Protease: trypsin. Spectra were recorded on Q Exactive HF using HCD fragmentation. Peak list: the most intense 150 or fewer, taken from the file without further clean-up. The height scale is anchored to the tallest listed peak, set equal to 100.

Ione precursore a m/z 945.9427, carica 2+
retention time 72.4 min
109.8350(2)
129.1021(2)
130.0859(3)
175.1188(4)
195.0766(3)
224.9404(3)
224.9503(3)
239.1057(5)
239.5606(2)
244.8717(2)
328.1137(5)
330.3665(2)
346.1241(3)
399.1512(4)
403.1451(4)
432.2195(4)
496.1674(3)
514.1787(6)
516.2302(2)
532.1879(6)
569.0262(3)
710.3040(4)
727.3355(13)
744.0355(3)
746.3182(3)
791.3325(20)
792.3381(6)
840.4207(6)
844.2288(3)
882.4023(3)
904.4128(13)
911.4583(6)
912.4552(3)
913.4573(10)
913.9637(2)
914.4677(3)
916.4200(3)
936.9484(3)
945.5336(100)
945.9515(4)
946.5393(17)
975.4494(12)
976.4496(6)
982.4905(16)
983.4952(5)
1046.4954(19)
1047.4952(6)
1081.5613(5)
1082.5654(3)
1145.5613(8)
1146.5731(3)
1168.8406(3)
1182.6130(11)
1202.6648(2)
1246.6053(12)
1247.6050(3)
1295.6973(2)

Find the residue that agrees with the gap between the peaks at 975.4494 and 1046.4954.
Delta = 71.0460; match: alanine (A) (residue mass 71.0371).

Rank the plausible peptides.
ETDADITVAALPM(ox)DEQR
Estimated confidence: firm, 99%

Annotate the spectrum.
y1 at 175.1188 | b3-H2O at 328.1137 | b3 at 346.1241 | b4-H2O at 399.1512 | TDAD internal at 403.1451 | y3 at 432.2195 | b5-H2O at 514.1787 | b5 at 532.1879 | y6-CH4SO at 727.3355 | b7 at 746.3182 | y6 at 791.3325 | y6 13C at 792.3381 | y7-CH4SO at 840.4207 | y7 at 904.4128 | y8-CH4SO at 911.4583 | y8-CH4SO 13C at 912.4552 | b9 at 916.4200 | y8 at 975.4494 | y8 13C at 976.4496 | y9-CH4SO at 982.4905 | y9-CH4SO 13C at 983.4952 | y9 at 1046.4954 | y9 13C at 1047.4952 | y10-CH4SO at 1081.5613 | y10-CH4SO 13C at 1082.5654 | y10 at 1145.5613 | y10 13C at 1146.5731 | y11-CH4SO at 1182.6130 | y11 at 1246.6053 | y11 13C at 1247.6050 | y12-CH4SO at 1295.6973

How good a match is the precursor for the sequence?
The mass error is +1.7 ppm, as the calculated m/z is 945.9411.

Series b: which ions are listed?
b3, b5, b7 and b9.

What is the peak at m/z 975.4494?
Ion y8 is the peak at m/z 975.4494: the last 8 residues (ALPMDEQR), charge 1+.